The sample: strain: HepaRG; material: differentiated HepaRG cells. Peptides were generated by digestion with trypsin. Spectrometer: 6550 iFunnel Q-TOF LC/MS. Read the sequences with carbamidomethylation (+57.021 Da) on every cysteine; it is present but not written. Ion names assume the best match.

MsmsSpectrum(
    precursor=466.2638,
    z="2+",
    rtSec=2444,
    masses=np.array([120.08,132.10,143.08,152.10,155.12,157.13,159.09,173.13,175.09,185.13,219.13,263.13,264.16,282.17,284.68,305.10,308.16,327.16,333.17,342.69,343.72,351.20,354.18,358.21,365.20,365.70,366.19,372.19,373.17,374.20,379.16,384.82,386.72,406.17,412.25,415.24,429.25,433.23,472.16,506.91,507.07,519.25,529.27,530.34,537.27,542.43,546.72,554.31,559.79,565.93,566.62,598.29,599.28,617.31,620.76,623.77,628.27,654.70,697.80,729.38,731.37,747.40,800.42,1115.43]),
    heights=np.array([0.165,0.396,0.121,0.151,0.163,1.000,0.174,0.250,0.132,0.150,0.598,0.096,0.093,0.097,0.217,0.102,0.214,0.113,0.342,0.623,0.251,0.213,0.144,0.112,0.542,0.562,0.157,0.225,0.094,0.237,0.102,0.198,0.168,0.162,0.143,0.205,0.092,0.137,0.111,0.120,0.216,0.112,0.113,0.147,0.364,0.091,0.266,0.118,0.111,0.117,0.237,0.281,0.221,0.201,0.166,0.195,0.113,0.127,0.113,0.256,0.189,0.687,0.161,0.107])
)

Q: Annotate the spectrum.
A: [(120.08, "immonium F"), (132.10, "y1"), (157.13, "a2"), (185.13, "b2"), (219.13, "y2"), (333.17, "y3"), (372.19, "y4-H2O"), (373.17, "y4-NH3"), (406.17, "internal-FGNS"), (519.25, "y5-H2O"), (529.27, "internal-PLFGN"), (537.27, "y5"), (729.38, "y7-H2O"), (747.40, "y7"), (800.42, "b8")]

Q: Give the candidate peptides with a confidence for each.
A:
  AIPLFGNSL: firm, 98%